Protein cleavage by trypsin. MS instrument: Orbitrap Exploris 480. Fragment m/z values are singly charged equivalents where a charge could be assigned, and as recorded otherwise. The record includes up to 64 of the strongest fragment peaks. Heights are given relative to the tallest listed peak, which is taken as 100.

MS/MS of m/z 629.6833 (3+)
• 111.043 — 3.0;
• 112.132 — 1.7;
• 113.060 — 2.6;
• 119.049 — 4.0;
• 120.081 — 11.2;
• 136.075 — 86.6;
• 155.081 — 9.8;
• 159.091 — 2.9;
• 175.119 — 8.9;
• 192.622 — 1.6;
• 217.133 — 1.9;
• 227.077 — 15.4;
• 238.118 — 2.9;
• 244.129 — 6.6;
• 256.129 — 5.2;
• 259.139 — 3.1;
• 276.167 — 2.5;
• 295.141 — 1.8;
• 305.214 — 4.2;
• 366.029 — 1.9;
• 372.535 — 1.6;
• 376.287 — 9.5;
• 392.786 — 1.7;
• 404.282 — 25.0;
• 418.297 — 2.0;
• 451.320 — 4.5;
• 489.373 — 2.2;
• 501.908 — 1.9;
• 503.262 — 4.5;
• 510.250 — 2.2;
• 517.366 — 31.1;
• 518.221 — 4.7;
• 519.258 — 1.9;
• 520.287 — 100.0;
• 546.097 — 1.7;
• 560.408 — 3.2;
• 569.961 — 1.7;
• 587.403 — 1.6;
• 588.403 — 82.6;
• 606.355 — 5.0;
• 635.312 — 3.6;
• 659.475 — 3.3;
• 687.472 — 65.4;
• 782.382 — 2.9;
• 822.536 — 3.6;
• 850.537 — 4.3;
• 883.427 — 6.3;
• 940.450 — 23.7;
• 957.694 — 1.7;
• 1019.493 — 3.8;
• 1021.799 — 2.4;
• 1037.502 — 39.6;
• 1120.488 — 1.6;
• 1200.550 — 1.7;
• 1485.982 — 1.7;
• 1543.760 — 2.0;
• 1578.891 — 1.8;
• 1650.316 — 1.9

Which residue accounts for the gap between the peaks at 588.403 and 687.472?
The step is 99.069; valine (V) has residue mass 99.068 and matches it.

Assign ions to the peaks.
175.119 [y1 +R], 276.167 [y2 +T], 520.287 [y4 +PF], 635.312 [y5 +D], 782.382 [y6 +F], 883.427 [y7 +T], 940.450 [y8 +G], 1037.502 [y9 +P], 519.258 [y9^2+], 404.282 [b1 +(tmtpro)-V], 517.366 [b2 +I], 588.403 [b3 +A], 687.472 [b4 +V], 850.537 [b5 +Y], 259.139 [y2-NH3], 503.262 [y4-NH3], 1019.493 [y9-H2O], 510.250 [y9-H2O^2+], 376.287 [a1], 489.373 [a2], 560.408 [a3], 659.475 [a4], 822.536 [a5], 155.081 [internal PG], 238.118 [internal PGT-H2O], 256.129 [internal PGT], 518.221 [internal PGTFD], 120.081 [imm. F], 136.075 [imm. Y], 305.214 [intact tag]

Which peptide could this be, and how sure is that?
(tmtpro)-VIAVYPGTFDPFTR - almost certain, 99%